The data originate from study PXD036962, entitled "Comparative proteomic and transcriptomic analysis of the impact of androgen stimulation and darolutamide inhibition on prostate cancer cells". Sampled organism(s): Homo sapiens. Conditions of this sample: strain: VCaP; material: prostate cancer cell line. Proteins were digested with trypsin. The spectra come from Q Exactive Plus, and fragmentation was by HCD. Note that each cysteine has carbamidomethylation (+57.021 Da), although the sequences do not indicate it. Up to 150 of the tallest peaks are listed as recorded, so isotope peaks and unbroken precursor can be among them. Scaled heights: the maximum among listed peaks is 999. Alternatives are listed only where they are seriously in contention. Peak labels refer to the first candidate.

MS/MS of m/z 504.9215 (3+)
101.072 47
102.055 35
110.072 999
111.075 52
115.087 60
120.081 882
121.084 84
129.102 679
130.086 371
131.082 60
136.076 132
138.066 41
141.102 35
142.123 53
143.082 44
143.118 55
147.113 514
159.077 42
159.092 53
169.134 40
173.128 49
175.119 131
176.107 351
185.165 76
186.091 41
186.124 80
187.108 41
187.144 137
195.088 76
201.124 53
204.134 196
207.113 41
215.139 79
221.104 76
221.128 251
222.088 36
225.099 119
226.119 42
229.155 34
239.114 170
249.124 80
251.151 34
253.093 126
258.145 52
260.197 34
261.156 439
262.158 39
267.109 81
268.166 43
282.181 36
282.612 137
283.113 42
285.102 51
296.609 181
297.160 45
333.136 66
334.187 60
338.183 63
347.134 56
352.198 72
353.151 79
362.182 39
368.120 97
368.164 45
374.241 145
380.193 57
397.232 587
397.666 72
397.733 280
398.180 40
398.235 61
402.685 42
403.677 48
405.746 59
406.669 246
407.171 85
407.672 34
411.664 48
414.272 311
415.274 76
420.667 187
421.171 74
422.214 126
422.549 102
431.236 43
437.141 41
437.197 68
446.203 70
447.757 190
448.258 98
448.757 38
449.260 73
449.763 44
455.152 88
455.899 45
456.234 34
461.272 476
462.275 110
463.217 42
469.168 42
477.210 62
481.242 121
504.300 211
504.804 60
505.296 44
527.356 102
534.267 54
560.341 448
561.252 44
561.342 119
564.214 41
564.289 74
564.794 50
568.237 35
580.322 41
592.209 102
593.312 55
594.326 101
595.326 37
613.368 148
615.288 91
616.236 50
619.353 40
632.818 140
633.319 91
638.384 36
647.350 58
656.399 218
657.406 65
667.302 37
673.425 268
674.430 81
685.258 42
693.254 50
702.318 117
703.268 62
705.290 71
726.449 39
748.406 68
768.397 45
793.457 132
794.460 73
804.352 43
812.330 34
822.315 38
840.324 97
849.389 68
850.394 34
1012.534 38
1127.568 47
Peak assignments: 110.072: immonium H; 111.075: immonium H isotope; 120.081: immonium F; 121.084: immonium F isotope; 129.102: y1-H2O; 130.086: y1-NH3; 131.082: y3²⁺; 147.113: y1; 173.128: int. SL-CO; 186.124: y2-H2O; 187.108: y2-NH3; 201.124: int. SL; 204.134: y2; 221.104: int. TH-H2O; 221.128: a2; 225.099: int. SH; 239.114: int. TH; 249.124: b2; 251.151: int. HL; 253.093: int. HD; 258.145: int. SLG; 261.156: y3; 262.158: y3 isotope; 338.183: int. SHL; 368.120: int. HDD; 374.241: y4; 397.232: y8-NH3²⁺; 397.733: y8-NH3²⁺ isotope; 398.235: y8-NH3²⁺ 2nd isotope; 405.746: y8²⁺; 411.664: b7-H2O²⁺; 420.667: b7²⁺; 421.171: b7²⁺ isotope; 422.214: y12³⁺; 422.549: y12³⁺ isotope; 455.152: int. HDDS; 455.899: y13³⁺; 456.234: y13³⁺ isotope; 461.272: y5; 462.275: y5 isotope; 469.168: int. THDD; 477.210: b8²⁺; 560.341: y6; 561.252: b10-H2O²⁺; 561.342: y6 isotope; 564.289: y11²⁺; 564.794: y11²⁺ isotope; 616.236: b5; 632.818: y12²⁺; 633.319: y12²⁺ isotope; 656.399: y7-NH3; 657.406: y7-NH3 isotope; 673.425: y7; 674.430: y7 isotope; 685.258: b6-H2O; 703.268: b6; 793.457: y8-NH3; 794.460: y8-NH3 isotope; 812.330: a7; 822.315: b7-H2O; 840.324: b7; 1012.534: y10; 1127.568: y11
Plausible peptides:
* FTHDDSHLVSLGGK	0.99
Modified residues: none
Calculated mass: 1511.7369 Da
Error: +3.8 ppm
Intensity explained: 62%
Bond coverage: 13 of 13
Organism: Homo sapiens